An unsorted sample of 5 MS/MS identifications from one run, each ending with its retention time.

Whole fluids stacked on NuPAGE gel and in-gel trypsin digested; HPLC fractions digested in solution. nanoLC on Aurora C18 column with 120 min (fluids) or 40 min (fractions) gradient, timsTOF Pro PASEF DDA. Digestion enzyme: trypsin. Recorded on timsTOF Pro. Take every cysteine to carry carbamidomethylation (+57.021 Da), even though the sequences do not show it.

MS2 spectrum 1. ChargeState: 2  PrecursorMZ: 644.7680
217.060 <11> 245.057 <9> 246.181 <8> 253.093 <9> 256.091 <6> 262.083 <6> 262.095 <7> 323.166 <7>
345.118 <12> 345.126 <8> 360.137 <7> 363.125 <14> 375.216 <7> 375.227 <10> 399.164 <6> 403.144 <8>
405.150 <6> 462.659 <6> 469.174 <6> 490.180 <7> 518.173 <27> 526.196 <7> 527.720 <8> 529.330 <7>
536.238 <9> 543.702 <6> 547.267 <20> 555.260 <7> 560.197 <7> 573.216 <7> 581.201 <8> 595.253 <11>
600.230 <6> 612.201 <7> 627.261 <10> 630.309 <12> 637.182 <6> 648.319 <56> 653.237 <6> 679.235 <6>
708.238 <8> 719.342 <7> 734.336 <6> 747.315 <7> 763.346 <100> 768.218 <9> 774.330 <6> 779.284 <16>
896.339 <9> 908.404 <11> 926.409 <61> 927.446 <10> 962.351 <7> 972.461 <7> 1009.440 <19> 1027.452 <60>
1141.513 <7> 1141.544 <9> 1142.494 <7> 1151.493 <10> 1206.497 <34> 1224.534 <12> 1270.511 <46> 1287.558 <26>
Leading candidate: M[Oxidation]NTYDTGDEVK
How sure: very strong
Identified fragments: 245.057 b2-17; 246.181 y2; 262.083 b2; 345.126 b3-18; 375.227 y3; 403.144 internal-TGDE; 526.196 b4; 547.267 y5; 630.309 y6-18; 648.319 y6; 763.346 y7; 908.404 y8-18; 926.409 y8; 1009.440 y9-18; 1027.452 y9; 1141.513 y10
RT: 13.4 min

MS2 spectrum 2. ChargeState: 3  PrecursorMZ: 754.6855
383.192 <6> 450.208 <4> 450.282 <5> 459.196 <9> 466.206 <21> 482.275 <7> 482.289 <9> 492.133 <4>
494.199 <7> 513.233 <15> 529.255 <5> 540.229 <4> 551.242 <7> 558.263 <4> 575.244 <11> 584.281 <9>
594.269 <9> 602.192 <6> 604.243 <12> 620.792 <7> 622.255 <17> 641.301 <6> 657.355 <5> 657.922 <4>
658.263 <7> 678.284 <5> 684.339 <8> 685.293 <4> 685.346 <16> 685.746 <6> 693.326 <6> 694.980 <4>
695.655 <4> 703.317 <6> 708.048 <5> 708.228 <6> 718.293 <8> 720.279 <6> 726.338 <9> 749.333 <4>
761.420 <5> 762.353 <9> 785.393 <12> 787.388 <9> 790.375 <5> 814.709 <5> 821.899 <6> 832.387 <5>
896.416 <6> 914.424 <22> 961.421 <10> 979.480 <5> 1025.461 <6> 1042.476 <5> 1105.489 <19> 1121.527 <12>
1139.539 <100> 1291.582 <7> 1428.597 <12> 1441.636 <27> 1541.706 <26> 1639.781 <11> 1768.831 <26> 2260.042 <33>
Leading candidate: YSGWQVVDSTPQETSDGLHR
How sure: very strong
Identified fragments: 459.196 internal-SGWQ; 466.206 a4; 482.289 y4; 494.199 b4; 513.233 y9-17(2+); 604.243 b5-18; 620.792 y11(2+); 622.255 b5; 658.263 internal-PQETSD; 684.339 y6; 703.317 b6-18; 762.353 y14-18(2+); 785.393 y7; 896.416 y8-18; 914.424 y8; 1025.461 y9-17; 1042.476 y9; 1105.489 b10-18; 1121.527 y10-18; 1139.539 y10; 1541.706 y14; 1768.831 y16
RT: 51.9 min

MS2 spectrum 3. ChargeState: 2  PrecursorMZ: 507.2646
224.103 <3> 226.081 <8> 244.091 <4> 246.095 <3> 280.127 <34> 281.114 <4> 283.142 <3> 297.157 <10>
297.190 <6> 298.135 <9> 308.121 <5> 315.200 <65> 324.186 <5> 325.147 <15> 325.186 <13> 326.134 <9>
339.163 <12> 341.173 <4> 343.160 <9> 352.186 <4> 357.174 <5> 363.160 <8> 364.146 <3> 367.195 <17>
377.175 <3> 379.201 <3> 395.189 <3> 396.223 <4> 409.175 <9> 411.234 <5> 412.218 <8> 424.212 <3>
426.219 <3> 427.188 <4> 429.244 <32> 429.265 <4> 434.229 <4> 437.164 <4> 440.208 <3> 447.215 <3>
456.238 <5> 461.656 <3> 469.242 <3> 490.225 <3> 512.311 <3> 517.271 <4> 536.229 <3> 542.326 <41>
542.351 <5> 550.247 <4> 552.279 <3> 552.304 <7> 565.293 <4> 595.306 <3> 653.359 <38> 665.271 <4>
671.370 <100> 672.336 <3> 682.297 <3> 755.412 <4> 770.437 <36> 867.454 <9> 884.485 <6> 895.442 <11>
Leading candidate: ENVELNPAK
How sure: very strong
Identified fragments: 226.081 b2-18; 244.091 b2; 297.190 y3-18; 315.200 y3; 325.147 b3-18; 325.186 internal-LNP; 326.134 b3-17; 339.163 internal-ELN-18; 343.160 b3; 357.174 internal-ELN; 396.223 internal-LNPA; 411.234 y4-18; 412.218 y4-17; 429.244 y4; 434.229 y8-17(2+); 542.326 y5; 653.359 y6-18; 671.370 y6; 682.297 b6-17; 770.437 y7; 867.454 y8-17; 884.485 y8
RT: 18.7 min

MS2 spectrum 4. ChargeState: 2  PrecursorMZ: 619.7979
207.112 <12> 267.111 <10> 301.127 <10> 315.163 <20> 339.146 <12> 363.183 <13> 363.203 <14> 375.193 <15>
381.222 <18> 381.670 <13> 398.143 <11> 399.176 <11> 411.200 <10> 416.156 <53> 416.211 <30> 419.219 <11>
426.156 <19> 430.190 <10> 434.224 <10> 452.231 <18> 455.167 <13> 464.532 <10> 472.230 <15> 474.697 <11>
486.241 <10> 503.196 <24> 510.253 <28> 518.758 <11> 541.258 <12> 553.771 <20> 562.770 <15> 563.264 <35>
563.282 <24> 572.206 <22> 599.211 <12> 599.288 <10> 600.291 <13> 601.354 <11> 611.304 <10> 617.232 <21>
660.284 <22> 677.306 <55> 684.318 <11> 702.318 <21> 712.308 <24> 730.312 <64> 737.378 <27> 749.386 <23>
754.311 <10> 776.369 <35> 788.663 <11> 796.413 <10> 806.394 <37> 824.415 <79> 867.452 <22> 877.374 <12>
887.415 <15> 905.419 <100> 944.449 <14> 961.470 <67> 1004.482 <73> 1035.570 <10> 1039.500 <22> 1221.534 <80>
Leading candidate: SFVEVNEEGTK
How sure: very strong
Identified fragments: 207.112 a2; 416.211 y4-18; 434.224 y4; 563.264 y5; 660.284 y6-17; 677.306 y6; 776.369 y7; 887.415 y8-18; 905.419 y8; 1004.482 y9
Likely also present: DYHSNLFSEK, charge 2, m/z 620.29; its peaks: 363.183 y3; 416.156 b3; 510.253 y4; 617.232 b5; 730.312 b6; 737.378 y6; 824.415 y7; 877.374 b7; 961.470 y8
RT: 28.8 min

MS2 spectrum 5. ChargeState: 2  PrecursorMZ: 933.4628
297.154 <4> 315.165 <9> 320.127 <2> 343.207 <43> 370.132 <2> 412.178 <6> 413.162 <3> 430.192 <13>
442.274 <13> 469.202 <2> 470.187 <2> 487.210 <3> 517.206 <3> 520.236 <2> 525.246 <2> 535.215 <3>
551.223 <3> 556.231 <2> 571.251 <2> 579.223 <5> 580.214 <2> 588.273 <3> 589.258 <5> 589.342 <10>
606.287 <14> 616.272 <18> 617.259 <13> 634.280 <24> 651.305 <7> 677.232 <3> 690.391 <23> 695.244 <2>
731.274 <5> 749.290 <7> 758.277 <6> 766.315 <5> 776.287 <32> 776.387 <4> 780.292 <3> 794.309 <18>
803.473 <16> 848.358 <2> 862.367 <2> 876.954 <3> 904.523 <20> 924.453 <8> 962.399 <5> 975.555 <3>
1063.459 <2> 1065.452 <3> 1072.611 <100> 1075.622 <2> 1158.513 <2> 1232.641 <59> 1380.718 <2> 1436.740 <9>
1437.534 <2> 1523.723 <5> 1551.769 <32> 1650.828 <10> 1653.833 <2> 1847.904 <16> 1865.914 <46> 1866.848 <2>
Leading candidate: NTVDGFCPATLTFVPAR
How sure: very strong
Identified fragments: 297.154 b3-18; 315.165 b3; 343.207 y3; 412.178 b4-18; 413.162 b4-17; 430.192 b4; 442.274 y4; 469.202 b5-18; 470.187 b5-17; 487.210 b5; 589.342 y5; 606.287 a6; 616.272 b6-18; 617.259 b6-17; 634.280 b6; 690.391 y6; 766.315 a7; 776.387 y14(2+); 794.309 b7; 803.473 y7; 904.523 y8; 924.453 prec-18(2+); 962.399 b9; 975.555 y9; 1063.459 b10; 1072.611 y10; 1158.513 b11-18; 1232.641 y11; 1436.740 y13; 1523.723 b14; 1551.769 y14; 1650.828 y15; 1865.914 prec
RT: 76.9 min